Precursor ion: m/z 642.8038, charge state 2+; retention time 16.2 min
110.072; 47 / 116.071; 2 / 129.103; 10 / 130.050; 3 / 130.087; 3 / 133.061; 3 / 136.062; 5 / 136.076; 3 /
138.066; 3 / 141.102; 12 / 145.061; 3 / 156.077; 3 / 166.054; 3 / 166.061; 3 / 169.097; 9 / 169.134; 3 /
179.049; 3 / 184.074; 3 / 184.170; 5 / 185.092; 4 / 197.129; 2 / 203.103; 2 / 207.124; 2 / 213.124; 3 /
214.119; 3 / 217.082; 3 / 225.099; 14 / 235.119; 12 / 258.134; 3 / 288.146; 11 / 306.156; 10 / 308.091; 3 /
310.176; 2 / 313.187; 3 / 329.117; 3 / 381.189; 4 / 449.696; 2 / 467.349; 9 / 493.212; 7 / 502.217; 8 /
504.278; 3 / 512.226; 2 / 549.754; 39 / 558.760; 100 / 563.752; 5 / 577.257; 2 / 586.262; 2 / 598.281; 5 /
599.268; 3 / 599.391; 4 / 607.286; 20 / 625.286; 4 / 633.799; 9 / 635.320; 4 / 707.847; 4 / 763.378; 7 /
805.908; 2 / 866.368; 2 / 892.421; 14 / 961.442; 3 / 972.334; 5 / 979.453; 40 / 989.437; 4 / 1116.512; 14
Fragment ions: 110.072: Imm-H | 141.102: a2 | 169.097: b2 | 207.124: internal-PH-CO | 217.082: internal-SE | 225.099: internal-HS | 235.119: internal-PH | 288.146: b3-H2O | 306.156: b3 | 504.278: y4 | 549.754: y9-H2O++ | 558.760: y9++ | 577.257: b10++ | 598.281: y10-H2O++ | 607.286: y10++ | 633.799: parent-H2O++ | 635.320: y5 | 763.378: y6 | 892.421: y7 | 961.442: y8-H2O | 979.453: y8 | 1116.512: y9
Interpretation: APHSEQMRESL
P(correct): 0.99
PTMs: none
Calculated mass: 1283.5928 Da
Share of listed intensity explained: 71%
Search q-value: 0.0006
From protein: Apolipoprotein A-I (Apoa1, Q00623)
Organism: Mus musculus
Precursor neutral mass: 1283.593 Da
Residues the ladder does not order: R8-S10

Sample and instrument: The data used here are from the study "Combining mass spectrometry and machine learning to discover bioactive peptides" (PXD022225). The origin of the sample is Mus musculus. These are peptides measured without any protease digest. Method used for fragmentation: HCD.